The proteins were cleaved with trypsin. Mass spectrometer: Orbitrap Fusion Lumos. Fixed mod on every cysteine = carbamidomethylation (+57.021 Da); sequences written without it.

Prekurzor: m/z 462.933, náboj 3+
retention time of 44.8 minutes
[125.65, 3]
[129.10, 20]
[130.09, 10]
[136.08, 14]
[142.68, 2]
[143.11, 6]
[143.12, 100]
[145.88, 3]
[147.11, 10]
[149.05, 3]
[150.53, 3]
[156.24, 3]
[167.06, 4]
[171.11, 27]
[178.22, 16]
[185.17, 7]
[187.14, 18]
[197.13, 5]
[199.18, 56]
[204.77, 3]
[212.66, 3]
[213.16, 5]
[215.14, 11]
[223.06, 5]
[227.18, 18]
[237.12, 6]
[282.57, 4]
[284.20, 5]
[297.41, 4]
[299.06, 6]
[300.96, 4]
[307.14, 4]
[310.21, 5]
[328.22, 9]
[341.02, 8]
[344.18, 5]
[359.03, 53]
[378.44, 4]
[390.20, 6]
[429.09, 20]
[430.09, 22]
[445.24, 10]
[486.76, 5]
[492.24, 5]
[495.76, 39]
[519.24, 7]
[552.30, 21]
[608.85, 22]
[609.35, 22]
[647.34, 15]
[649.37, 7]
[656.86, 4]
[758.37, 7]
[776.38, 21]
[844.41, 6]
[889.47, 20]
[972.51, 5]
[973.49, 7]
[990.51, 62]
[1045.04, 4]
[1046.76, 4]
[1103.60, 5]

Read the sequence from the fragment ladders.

Precursor m/z 462.933, charge 3+, neutral mass 1385.777 Da.

y series from the C-terminal end, starting value H2O + H+ (19.018):
y1 147.11: +128.09 = K
y3 390.20: +243.09 = possibly D + Q, or E + N, or G + W
y4 519.24: +129.04 = E
y5 647.34: +128.10 = K
y6 776.38: +129.04 = E
y7 889.47: +113.09 = L/I
y8 990.51: +101.04 = T
y9 1103.60: +113.09 = L/I
What remains between the final y ion and the whole peptide (MH+)? 283.18 = an unassigned stretch

Starting from a proton (1.007), the b series reads from the N-terminus:
b2 171.11: +170.10 = possibly A + V, or G + L/I
b3 284.20: +113.09 = L/I

So far the sequence reads [170.10 Da]LLTLEKE[243.09 Da]K, with masses in place of the unread parts. Leu and Ile weigh the same, so both are written L.

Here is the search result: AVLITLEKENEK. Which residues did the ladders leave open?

The gap of 170.10 is AV, calculated 170.106.
The gap of 243.09 is NE, calculated 243.086.
Its calculated mass is 1385.777 Da, and the precursor gives 1385.777.

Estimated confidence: secure
Peak identities: 147.11 = y1; 390.20 = y3; 519.24 = y4; 647.34 = y5; 776.38 = y6; 889.47 = y7; 445.24 = y7++; 990.51 = y8; 495.76 = y8++; 1103.60 = y9; 552.30 = y9++; 608.85 = y10++; 171.11 = b2; 284.20 = b3; 129.10 = y1-H2O; 130.09 = y1-NH3; 758.37 = y6-H2O; 972.51 = y8-H2O; 973.49 = y8-NH3; 486.76 = y8-H2O++; 649.37 = y11-H2O++; 143.12 = a2; 185.17 = internal VL-CO; 187.14 = internal IT-CO; 197.13 = internal IT-H2O; 199.18 = internal LI-CO; 213.16 = internal VL; 215.14 = internal IT; 227.18 = internal LI; 310.21 = internal LIT-H2O; 328.22 = internal LIT; 344.18 = internal TLE; 609.35 = y10++ 13C